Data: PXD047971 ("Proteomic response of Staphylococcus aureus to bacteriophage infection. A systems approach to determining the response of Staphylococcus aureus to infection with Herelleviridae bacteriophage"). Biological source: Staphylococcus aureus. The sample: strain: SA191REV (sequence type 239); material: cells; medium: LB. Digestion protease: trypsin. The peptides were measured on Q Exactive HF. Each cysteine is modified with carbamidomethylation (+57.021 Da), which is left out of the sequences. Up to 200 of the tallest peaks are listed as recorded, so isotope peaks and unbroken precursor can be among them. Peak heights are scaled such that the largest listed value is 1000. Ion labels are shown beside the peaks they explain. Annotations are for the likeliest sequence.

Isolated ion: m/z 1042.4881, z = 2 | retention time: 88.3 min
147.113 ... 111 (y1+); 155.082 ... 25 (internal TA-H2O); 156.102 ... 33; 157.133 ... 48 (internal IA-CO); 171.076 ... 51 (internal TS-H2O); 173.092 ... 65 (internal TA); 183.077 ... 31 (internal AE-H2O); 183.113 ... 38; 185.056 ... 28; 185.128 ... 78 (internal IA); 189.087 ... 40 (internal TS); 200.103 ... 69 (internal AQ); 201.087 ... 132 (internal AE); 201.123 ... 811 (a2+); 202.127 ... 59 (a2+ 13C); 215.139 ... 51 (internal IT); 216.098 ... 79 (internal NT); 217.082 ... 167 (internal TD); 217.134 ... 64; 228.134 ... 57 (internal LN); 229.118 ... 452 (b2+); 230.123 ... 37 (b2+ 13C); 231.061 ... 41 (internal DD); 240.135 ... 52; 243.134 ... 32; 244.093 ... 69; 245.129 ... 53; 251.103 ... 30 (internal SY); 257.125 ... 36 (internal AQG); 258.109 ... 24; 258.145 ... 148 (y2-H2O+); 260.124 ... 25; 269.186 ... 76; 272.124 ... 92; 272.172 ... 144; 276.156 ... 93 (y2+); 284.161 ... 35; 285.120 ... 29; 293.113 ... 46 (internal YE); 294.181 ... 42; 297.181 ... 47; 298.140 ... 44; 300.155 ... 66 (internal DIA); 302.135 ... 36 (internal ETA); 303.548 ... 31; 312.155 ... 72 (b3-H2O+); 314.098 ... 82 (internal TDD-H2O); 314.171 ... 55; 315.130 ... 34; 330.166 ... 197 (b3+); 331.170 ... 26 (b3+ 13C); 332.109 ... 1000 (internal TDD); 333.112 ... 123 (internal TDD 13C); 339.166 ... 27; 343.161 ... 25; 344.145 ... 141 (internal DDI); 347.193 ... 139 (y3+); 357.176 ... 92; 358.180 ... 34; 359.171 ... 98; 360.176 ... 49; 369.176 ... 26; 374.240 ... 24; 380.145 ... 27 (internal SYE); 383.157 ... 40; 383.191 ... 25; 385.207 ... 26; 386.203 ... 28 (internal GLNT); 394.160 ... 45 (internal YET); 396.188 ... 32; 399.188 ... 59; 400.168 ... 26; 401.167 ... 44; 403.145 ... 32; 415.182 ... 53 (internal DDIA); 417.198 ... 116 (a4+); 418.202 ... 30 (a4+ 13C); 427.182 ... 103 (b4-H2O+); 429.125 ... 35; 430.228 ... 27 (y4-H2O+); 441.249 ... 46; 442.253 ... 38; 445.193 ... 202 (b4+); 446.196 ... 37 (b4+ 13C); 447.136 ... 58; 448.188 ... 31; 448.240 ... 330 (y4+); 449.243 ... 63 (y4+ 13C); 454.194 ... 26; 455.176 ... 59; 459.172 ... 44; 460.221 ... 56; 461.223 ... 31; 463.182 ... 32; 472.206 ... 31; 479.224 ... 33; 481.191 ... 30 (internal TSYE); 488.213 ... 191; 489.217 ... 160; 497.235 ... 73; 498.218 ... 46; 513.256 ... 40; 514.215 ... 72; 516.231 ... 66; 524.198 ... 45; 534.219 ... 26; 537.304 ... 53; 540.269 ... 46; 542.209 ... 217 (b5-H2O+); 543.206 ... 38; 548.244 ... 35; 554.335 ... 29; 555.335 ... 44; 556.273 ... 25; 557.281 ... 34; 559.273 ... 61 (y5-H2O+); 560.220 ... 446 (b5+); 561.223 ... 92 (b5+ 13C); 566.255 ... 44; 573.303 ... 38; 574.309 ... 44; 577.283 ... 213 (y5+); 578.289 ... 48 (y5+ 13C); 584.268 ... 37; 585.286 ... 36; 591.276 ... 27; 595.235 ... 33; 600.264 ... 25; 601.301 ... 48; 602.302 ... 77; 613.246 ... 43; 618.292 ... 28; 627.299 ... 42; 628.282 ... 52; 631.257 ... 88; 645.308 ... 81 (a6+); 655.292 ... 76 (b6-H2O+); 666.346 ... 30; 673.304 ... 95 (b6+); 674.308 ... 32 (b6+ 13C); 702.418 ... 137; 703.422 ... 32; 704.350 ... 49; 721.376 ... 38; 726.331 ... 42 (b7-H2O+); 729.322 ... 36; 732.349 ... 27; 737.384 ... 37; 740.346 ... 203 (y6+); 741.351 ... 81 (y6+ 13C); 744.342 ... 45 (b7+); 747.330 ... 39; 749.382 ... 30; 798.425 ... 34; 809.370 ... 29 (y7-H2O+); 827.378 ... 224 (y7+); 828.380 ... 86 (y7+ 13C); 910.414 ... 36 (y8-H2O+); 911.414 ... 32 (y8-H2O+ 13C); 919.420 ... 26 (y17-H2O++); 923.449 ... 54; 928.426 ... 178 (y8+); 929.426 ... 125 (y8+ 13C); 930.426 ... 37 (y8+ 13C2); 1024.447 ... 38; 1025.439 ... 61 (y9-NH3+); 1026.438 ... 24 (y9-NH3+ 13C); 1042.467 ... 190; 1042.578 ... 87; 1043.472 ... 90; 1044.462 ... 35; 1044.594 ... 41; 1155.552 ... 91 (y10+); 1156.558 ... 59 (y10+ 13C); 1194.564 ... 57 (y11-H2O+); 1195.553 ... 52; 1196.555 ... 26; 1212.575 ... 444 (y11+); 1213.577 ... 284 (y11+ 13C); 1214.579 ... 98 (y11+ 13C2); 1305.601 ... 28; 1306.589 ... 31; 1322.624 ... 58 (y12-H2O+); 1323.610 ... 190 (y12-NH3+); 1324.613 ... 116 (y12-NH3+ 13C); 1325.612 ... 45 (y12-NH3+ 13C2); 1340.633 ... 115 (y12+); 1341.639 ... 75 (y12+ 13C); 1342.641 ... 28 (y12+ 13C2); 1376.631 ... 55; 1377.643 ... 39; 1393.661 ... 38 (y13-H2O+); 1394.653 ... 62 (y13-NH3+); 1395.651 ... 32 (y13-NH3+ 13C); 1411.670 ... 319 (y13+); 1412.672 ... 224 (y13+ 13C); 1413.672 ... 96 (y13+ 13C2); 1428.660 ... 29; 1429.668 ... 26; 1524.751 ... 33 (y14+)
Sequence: DITDDIAQGLNTSYETAEK
Chance of being right: 0.99
Modified residues: none | Elemental formula: C87H138N22O37 | Precursor error: +1.1 ppm | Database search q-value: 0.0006 | Taxon: Staphylococcus aureus | Measured neutral mass: 2082.962 Da